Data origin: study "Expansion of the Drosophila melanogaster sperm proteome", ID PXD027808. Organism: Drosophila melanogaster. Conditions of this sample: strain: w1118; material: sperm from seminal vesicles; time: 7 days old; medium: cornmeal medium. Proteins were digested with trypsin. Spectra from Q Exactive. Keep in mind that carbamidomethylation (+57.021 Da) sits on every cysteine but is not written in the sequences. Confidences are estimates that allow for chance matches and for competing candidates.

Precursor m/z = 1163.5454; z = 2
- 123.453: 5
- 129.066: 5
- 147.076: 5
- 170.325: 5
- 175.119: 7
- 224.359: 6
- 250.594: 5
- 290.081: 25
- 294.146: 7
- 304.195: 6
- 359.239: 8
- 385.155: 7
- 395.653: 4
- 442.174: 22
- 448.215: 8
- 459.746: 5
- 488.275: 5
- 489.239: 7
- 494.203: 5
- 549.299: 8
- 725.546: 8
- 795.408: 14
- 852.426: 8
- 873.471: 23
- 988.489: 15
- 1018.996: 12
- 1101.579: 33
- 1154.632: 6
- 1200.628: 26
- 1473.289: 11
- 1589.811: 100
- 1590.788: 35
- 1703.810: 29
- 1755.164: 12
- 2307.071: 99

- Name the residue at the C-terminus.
  Arginine, R.

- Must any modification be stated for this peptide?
  No modification to report.

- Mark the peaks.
  m/z 175.12: y1 +R
m/z 359.24: y3 +AI
m/z 488.28: y4 +E
m/z 873.47: y7 +EQK
m/z 988.49: y8 +D
m/z 1101.58: y9 +L
m/z 1200.63: y10 +V
m/z 1589.81: y13 +PYE
m/z 795.41: y13^2
m/z 852.43: y14^2 +N
m/z 1019.00: y17^2 +LGY
m/z 290.08: b2 +EC
m/z 385.16: b3-H2O
m/z 442.17: b4-H2O
m/z 448.22: internal LGYN
m/z 494.20: internal CLGY

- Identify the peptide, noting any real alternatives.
  ECLGYNPYEVLDEQKEAIR (good, 90%)

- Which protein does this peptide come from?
  Cytosol aminopeptidase (S-Lap1, Q9VSM6), residues 130 to 148 (not unique: other genes encoding it, 1).

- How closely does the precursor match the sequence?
  Compared with the calculated m/z (1163.5546), the error amounts to -7.9 ppm.

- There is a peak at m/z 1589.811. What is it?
  m/z 1589.811: y13, the last 13 residues (PYEVLDEQKEAIR), charge 1+.

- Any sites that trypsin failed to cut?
  Number missed: 1, directly after K15.